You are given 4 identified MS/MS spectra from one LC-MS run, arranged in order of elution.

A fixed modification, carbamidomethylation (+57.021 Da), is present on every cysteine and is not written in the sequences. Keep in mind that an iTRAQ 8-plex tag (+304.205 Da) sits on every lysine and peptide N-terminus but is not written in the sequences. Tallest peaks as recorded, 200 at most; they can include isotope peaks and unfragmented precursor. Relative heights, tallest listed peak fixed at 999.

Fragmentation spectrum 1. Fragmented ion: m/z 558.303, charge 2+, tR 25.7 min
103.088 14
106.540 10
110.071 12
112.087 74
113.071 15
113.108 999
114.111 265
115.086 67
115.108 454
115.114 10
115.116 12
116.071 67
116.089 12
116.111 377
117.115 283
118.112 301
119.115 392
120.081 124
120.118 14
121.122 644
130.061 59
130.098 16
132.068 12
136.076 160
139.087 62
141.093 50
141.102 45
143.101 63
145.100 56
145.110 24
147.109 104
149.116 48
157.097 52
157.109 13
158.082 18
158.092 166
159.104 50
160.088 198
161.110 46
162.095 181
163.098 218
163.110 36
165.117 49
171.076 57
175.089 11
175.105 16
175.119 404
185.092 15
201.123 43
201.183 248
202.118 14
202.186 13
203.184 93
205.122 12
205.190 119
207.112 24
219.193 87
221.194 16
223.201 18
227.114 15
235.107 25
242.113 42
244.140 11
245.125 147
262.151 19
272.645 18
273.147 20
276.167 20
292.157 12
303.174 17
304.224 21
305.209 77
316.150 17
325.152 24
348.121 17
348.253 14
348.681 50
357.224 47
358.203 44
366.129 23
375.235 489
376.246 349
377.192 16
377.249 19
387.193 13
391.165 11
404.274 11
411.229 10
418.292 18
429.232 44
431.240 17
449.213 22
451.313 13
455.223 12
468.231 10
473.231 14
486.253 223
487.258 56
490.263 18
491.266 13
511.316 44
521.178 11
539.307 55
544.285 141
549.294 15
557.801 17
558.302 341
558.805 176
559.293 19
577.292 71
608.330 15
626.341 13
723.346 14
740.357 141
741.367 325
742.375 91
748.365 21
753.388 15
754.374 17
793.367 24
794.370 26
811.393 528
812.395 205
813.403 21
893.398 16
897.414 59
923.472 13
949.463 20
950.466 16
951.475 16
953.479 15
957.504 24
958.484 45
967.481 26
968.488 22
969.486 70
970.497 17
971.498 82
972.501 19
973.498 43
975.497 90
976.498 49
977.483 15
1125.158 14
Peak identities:
175.119  y1 +R
262.151  y2 +S
375.235  y3 +L
490.263  y4 +D
577.292  y5 +S
740.357  y6 +Y
376.246  b1 +A
539.307  b2 +Y
626.341  b3 +S
741.367  b4 +D
157.109  y1-H2O
158.092  y1-NH3
244.140  y2-H2O
245.125  y2-NH3
357.224  y3-H2O
358.203  y3-NH3
473.231  y4-NH3
608.330  b3-H2O
723.346  b4-H2O
923.472  b6-H2O
348.253  a1
511.316  a2
549.294  precursor-H2O++
558.302  precursor++
316.150  int. SDL
366.129  int. YSD
112.087  R-NH3 immonium
136.076  Y immonium
113.108  tag reporter
114.111  tag reporter
115.108  tag reporter
115.114  tag reporter
115.116  tag reporter
116.111  tag reporter
117.115  tag reporter
118.112  tag reporter
119.115  tag reporter
120.118  tag reporter
121.122  tag reporter
377.249  b1 13C
558.805  precursor++ 13C
742.375  b4 13C
Sequence: AYSDLSR (secure)

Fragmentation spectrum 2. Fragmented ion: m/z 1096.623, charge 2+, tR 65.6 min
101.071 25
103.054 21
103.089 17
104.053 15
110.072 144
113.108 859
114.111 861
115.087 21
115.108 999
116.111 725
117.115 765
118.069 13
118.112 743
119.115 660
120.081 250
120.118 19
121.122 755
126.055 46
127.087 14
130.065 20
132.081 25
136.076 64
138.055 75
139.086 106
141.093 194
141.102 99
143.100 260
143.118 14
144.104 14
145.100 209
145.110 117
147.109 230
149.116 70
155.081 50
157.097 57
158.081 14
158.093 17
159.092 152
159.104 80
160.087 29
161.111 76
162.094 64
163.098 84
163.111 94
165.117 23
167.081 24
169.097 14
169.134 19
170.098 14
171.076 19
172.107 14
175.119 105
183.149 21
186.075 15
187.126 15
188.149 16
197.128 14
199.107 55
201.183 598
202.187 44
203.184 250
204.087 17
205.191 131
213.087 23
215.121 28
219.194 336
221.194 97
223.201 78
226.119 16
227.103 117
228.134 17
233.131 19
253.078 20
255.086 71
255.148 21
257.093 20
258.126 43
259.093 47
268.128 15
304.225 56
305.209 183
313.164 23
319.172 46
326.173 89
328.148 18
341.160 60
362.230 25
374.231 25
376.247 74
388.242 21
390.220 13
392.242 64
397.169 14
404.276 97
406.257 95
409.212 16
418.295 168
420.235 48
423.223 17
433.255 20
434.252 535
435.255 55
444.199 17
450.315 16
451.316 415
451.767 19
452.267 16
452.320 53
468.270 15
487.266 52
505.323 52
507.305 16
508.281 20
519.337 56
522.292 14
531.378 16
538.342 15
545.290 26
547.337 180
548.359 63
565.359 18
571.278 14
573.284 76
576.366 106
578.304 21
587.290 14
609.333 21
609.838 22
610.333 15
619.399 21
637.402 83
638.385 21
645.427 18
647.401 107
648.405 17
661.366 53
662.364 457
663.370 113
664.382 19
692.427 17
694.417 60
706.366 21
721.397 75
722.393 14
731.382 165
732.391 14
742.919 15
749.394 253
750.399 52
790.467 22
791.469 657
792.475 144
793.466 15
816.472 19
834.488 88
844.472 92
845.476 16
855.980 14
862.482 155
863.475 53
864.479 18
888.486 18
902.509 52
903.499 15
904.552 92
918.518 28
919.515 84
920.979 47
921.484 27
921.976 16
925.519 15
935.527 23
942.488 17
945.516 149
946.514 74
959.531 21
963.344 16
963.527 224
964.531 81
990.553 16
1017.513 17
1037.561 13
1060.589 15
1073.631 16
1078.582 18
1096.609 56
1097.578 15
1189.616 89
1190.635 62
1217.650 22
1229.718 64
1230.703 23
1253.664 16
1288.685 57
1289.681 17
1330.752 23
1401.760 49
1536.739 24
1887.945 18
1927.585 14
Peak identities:
451.316  y1 +K
637.402  y2 +W
694.417  y3 +G
791.469  y4 +P
904.552  y5 +L
1229.718  y8 +PEV
1330.752  y9 +T
434.252  b1 +E
547.337  b2 +L
662.364  b3 +D
749.394  b4 +S
862.482  b5 +I
963.527  b6 +T
1060.589  b7 +P
1189.616  b8 +E
1288.685  b9 +V
1401.760  b10 +L
731.382  b4-H2O
844.472  b5-H2O
945.516  b6-H2O
406.257  a1
519.337  a2
721.397  a4
834.488  a5
935.527  a6
328.148  int. TPE
341.160  int. PGW
159.092  W immonium
305.209  whole tag
113.108  tag reporter
114.111  tag reporter
115.108  tag reporter
116.111  tag reporter
117.115  tag reporter
118.112  tag reporter
119.115  tag reporter
120.118  tag reporter
121.122  tag reporter
435.255  b1 13C
452.320  y1 13C
663.370  b3 13C
732.391  b4-H2O 13C
750.399  b4 13C
792.475  y4 13C
845.476  b5-H2O 13C
946.514  b6-H2O 13C
964.531  b6 13C
1289.681  b9 13C
Sequence: ELDSITPEVLPGWK (secure)

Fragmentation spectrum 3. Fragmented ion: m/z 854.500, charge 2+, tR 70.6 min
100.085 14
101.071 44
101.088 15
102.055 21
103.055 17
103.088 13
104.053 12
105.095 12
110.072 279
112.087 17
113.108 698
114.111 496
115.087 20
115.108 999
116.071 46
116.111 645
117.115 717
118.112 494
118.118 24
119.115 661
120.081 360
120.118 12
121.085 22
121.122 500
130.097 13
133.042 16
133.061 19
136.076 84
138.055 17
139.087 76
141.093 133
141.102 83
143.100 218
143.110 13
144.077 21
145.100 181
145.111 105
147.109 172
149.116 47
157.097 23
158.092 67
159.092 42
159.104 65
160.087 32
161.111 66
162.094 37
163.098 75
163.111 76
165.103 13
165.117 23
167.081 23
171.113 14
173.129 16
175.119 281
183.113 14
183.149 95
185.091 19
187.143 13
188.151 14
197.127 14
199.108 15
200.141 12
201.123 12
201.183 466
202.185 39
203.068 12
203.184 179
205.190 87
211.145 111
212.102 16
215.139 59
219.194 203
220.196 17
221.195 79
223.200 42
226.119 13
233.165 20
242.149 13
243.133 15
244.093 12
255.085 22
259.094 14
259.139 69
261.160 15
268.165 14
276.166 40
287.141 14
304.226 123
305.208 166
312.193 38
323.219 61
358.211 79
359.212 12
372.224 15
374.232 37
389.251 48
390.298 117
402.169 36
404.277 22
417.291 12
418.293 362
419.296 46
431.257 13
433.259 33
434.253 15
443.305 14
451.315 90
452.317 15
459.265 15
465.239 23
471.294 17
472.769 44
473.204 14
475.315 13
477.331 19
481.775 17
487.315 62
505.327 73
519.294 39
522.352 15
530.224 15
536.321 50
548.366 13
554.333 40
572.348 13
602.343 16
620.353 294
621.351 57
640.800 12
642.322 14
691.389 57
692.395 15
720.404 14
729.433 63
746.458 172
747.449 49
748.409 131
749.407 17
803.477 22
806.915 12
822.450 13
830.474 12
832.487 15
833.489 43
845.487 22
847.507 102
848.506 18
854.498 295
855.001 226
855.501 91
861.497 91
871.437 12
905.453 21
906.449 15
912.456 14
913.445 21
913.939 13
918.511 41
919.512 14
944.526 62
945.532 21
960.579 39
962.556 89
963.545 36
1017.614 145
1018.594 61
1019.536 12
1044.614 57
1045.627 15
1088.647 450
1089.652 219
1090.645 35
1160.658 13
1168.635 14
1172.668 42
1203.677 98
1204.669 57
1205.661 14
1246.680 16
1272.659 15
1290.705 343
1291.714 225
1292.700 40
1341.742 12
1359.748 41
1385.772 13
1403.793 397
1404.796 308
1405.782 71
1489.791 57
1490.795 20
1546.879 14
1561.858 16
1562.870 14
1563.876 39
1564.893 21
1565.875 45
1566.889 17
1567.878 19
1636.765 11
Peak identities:
175.119  y1 +R
276.166  y2 +T
389.251  y3 +L
536.321  y4 +F
746.458  y6 +PL
847.507  y7 +T
960.579  y8 +I
1017.614  y9 +G
1088.647  y10 +A
1203.677  y11 +D
602.343  y11++
1290.705  y12 +S
418.293  b1 +L
505.327  b2 +S
620.353  b3 +D
691.389  b4 +A
748.409  b5 +G
861.497  b6 +I
962.556  b7 +T
1172.668  b9 +PL
158.092  y1-NH3
259.139  y2-NH3
372.224  y3-NH3
519.294  y4-NH3
729.433  y6-NH3
830.474  y7-NH3
487.315  b2-H2O
944.526  b7-H2O
390.298  a1
477.331  a2
845.487  precursor-H2O++
854.498  precursor++
242.149  int. AGI
244.093  int. DAG
312.193  int. ITP
358.211  int. PLF
471.294  int. PLFL
572.348  int. PLFLT
112.087  R-NH3 immonium
113.108  tag reporter
114.111  tag reporter
115.108  tag reporter
116.111  tag reporter
117.115  tag reporter
118.112  tag reporter
118.118  tag reporter
119.115  tag reporter
120.118  tag reporter
121.122  tag reporter
359.212  int. PLF 13C
419.296  b1 13C
621.351  b3 13C
692.395  b4 13C
749.407  b5 13C
848.506  y7 13C
855.001  precursor++ 13C
855.501  precursor++ 13C2
945.532  b7-H2O 13C
1089.652  y10 13C
1291.714  y12 13C
Sequence: LSDAGITPLFLTR (secure)

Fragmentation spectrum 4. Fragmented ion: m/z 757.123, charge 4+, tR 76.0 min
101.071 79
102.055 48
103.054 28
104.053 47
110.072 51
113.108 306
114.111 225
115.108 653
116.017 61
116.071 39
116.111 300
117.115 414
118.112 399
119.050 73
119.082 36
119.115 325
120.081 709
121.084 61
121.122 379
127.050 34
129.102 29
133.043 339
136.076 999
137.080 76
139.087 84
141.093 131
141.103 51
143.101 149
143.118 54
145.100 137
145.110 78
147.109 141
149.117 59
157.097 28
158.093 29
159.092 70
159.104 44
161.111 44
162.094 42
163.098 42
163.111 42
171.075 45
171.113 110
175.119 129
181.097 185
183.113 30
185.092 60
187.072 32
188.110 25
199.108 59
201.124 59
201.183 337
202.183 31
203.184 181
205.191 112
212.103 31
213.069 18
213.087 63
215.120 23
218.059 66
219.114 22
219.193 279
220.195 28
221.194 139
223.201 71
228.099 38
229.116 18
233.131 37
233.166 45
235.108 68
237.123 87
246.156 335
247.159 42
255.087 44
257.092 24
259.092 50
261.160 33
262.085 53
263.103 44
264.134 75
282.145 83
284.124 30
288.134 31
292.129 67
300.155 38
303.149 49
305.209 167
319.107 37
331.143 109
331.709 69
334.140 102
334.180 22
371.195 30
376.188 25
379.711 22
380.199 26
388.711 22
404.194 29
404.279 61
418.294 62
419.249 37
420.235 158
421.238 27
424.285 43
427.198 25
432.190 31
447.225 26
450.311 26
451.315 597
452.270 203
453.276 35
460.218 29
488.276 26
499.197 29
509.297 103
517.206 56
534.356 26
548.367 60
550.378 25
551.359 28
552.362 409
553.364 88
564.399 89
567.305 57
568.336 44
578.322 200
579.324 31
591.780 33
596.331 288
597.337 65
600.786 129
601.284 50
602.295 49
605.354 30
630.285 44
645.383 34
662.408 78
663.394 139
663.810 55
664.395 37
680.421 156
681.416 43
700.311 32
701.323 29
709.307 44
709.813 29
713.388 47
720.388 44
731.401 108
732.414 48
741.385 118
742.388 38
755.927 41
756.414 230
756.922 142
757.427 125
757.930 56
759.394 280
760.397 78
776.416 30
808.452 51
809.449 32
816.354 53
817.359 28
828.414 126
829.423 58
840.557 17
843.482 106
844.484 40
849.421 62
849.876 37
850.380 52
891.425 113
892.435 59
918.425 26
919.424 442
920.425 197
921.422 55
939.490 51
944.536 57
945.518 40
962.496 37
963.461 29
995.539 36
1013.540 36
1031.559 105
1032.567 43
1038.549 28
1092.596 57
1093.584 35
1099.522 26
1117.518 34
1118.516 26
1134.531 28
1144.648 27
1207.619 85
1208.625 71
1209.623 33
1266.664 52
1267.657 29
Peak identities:
451.315  y1 +K
552.362  y2 +T
680.421  y3 +Q
843.482  y4 +Y
944.536  y5 +T
1031.559  y6 +S
1144.648  y7 +L
509.297  b2 +FG
596.331  b3 +S
759.394  b4 +Y
919.424  b5 +C
1117.518  b7 +PT
534.356  y2-H2O
662.408  y3-H2O
663.394  y3-NH3
331.709  y3-H2O++
578.322  b3-H2O
741.385  b4-H2O
424.285  a1
568.336  a3
731.401  a4
891.425  a5
282.145  int. PTT-H2O
300.155  int. PTT
319.107  int. TCG
331.143  int. CGI
334.140  int. ADF
432.190  int. TCGI
447.225  int. IADF
517.206  int. PTTCG
630.285  int. PTTCGI
101.071  Q immonium
133.043  C(cam) immonium
136.076  Y immonium
305.209  whole tag
113.108  tag reporter
114.111  tag reporter
115.108  tag reporter
116.111  tag reporter
117.115  tag reporter
118.112  tag reporter
119.115  tag reporter
121.122  tag reporter
137.080  Y immonium 13C
553.364  y2 13C
579.324  b3-H2O 13C
597.337  b3 13C
664.395  y3-NH3 13C
742.388  b4-H2O 13C
760.397  b4 13C
844.484  y4 13C
892.435  a5 13C
920.425  b5 13C
921.422  b5 13C2
1032.567  y6 13C
1118.516  b7 13C
Sequence: FGSYCPTTCGIADFLSTYQTK (secure)

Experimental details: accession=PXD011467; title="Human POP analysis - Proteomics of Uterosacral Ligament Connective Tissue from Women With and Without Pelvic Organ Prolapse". Organism of origin: Homo sapiens. The digestion used trypsin. The instrument in this experiment was Q Exactive.